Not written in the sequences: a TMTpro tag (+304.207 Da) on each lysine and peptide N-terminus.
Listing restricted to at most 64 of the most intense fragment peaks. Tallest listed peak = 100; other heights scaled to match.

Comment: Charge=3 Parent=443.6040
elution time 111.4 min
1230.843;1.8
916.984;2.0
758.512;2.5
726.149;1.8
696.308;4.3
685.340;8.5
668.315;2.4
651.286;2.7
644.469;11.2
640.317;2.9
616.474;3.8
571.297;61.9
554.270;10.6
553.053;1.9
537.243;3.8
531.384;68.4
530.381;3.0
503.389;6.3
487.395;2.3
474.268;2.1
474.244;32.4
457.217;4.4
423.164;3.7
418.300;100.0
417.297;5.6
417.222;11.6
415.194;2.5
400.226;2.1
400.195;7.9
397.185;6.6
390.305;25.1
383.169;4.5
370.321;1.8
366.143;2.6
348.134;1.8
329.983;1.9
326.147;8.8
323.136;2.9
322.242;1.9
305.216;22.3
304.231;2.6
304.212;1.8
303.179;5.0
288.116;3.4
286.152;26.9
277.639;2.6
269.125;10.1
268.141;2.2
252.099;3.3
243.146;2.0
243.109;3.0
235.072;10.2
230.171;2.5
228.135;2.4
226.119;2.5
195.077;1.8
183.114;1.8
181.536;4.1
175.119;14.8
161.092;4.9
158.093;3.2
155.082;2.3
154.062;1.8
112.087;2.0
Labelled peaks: y1 at 175.119; y2 at 303.179; y3 at 417.222; y4 at 474.244; y5 at 571.297; y5++ at 286.152; y6 at 685.340; b1 at 418.300; b2 at 531.384; b3 at 644.469; b4 at 758.512; y1-NH3 at 158.093; y3-NH3 at 400.195; y4-NH3 at 457.217; y5-NH3 at 554.270; y5-NH3++ at 277.639; y6-NH3 at 668.315; a1 at 390.305; a2 at 503.389; a3 at 616.474; internal-PG at 155.082; internal-LN at 228.135; internal-NQ at 243.109; internal-NPG at 269.125; internal-NPGN at 383.169; internal-PGNQ at 397.185; immonium R-NH3 at 112.087; intact tag at 305.216
Top hit: LLLNPGNQR, probability 0.99
Formula: C52[13C]7H102N16[15N]2O16 | Theoretical neutral mass: 1327.7897 Da | Error: +0.4 ppm | Intensity explained: 81% | Bonds covered: 8 of 8 | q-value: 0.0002 | From protein: Tyrosine-protein kinase Yes (Yes1, Q04736) | Residues: 169-177 | Neutral mass: 1327.790 Da

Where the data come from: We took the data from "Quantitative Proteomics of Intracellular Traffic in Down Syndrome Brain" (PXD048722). Species of origin: Mus musculus. Recorded for this sample: strain: Ts65Dn x B6C3F1 offspring; material: cerebral cortex synaptic fraction; extract: Triton-insoluble synaptic fraction. Protein cleavage by trypsin. Recorded on Orbitrap Fusion.